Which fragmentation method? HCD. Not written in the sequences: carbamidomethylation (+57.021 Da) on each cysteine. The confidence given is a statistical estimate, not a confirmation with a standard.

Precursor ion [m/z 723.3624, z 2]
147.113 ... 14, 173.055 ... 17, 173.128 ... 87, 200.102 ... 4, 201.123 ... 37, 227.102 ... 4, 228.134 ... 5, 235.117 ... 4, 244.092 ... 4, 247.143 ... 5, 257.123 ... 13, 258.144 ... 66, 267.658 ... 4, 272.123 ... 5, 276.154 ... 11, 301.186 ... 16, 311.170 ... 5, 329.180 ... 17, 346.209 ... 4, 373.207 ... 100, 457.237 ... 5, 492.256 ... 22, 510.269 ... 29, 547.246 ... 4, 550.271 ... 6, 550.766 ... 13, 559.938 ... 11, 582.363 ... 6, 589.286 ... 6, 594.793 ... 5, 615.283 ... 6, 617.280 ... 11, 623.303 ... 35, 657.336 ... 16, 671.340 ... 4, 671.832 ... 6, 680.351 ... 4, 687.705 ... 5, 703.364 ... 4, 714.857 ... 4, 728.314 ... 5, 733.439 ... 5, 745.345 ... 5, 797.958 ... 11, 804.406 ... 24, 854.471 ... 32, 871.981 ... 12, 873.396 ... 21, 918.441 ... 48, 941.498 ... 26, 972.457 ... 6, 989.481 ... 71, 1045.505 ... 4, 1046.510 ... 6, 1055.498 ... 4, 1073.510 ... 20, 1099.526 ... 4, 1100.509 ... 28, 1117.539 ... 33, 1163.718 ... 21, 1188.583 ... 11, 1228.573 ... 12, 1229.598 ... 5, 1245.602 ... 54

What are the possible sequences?
SLGAQANFFHPEK
Confidence: 99%

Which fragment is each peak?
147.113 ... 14 [y1], 173.055 ... 17 [none], 173.128 ... 87 [a2], 200.102 ... 4 [internal AQ], 201.123 ... 37 [b2], 227.102 ... 4 [internal PE], 228.134 ... 5 [none], 235.117 ... 4 [internal HP], 244.092 ... 4 [none], 247.143 ... 5 [none], 257.123 ... 13 [internal GAQ], 258.144 ... 66 [b3], 267.658 ... 4 [none], 272.123 ... 5 [none], 276.154 ... 11 [y2], 301.186 ... 16 [a4], 311.170 ... 5 [b4-H2O], 329.180 ... 17 [b4], 346.209 ... 4 [none], 373.207 ... 100 [y3], 457.237 ... 5 [b5], 492.256 ... 22 [y4-H2O], 510.269 ... 29 [y4], 547.246 ... 4 [none], 550.271 ... 6 [y9-H2O 2+], 550.766 ... 13 [y9-NH3 2+], 559.938 ... 11 [none], 582.363 ... 6 [none], 589.286 ... 6 [none], 594.793 ... 5 [y10 2+], 615.283 ... 6 [none], 617.280 ... 11 [none], 623.303 ... 35 [y11 2+], 657.336 ... 16 [y5], 671.340 ... 4 [y12-NH3 2+], 671.832 ... 6 [none], 680.351 ... 4 [none], 687.705 ... 5 [none], 703.364 ... 4 [none], 714.857 ... 4 [prec-NH3 2+], 728.314 ... 5 [none], 733.439 ... 5 [none], 745.345 ... 5 [none], 797.958 ... 11 [none], 804.406 ... 24 [y6], 854.471 ... 32 [none], 871.981 ... 12 [none], 873.396 ... 21 [none], 918.441 ... 48 [y7], 941.498 ... 26 [none], 972.457 ... 6 [y8-NH3], 989.481 ... 71 [y8], 1045.505 ... 4 [none], 1046.510 ... 6 [none], 1055.498 ... 4 [b10-H2O], 1073.510 ... 20 [b10], 1099.526 ... 4 [y9-H2O], 1100.509 ... 28 [y9-NH3], 1117.539 ... 33 [y9], 1163.718 ... 21 [none], 1188.583 ... 11 [y10], 1228.573 ... 12 [y11-NH3], 1229.598 ... 5 [none], 1245.602 ... 54 [y11]

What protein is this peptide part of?
ARF GTPase-activating protein GIT1 (GIT1, Q9Y2X7), residues 154 to 166 (not unique: other genes encoding it, 1).